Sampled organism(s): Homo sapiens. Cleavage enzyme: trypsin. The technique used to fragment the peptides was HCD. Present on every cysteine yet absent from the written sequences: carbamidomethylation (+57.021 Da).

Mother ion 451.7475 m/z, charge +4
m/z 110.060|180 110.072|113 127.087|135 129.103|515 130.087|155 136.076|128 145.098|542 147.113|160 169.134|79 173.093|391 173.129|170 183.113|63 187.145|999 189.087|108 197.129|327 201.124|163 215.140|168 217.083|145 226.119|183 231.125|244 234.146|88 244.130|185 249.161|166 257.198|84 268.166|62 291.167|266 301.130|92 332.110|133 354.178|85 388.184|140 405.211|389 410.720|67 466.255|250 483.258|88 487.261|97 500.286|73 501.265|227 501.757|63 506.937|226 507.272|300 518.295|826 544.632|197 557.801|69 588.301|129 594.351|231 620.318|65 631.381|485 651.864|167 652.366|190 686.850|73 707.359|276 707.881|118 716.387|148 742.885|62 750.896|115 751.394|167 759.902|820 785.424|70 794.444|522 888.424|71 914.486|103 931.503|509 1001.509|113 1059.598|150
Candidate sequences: {"ATLSEDKKHYILNGSK": "high"}
Modifications: none; Calculated monoisotopic mass: 1802.9527 Da; Cleavages seen: 14 of 15; Measured neutral mass: 1802.961 Da
Peaks accounted for:
m/z 110.060|180[?] 110.072|113[imm. H] 127.087|135[?] 129.103|515[y1-H2O] 130.087|155[y1-NH3] 136.076|128[imm. Y] 145.098|542[a2] 147.113|160[y1] 169.134|79[?] 173.093|391[b2] 173.129|170[int LS-CO] 183.113|63[int LS-H2O] 187.145|999[int TL-CO] 189.087|108[int SE-CO] 197.129|327[int TL-H2O] 201.124|163[int LS] 215.140|168[int TL] 217.083|145[int SE] 226.119|183[?] 231.125|244[?] 234.146|88[y2] 244.130|185[int DK] 249.161|166[?] 257.198|84[int KK] 268.166|62[b3-H2O] 291.167|266[y3] 301.130|92[int HY] 332.110|133[int SED] 354.178|85[?] 388.184|140[y4-NH3] 405.211|389[y4] 410.720|67[?] 466.255|250[y8^2+] 483.258|88[?] 487.261|97[?] 500.286|73[y5-H2O] 501.265|227[y5-NH3] 501.757|63[?] 506.937|226[y13^3+] 507.272|300[y13^3+ iso1] 518.295|826[y5] 544.632|197[y14^3+] 557.801|69[?] 588.301|129[?] 594.351|231[y10^2+] 620.318|65[?] 631.381|485[y6] 651.864|167[y11^2+] 652.366|190[y11^2+ iso1] 686.850|73[?] 707.359|276[?] 707.881|118[?] 716.387|148[y12^2+] 742.885|62[?] 750.896|115[y13-H2O^2+] 751.394|167[y13-NH3^2+] 759.902|820[y13^2+] 785.424|70[?] 794.444|522[y7] 888.424|71[?] 914.486|103[?] 931.503|509[y8] 1001.509|113[?] 1059.598|150[y9]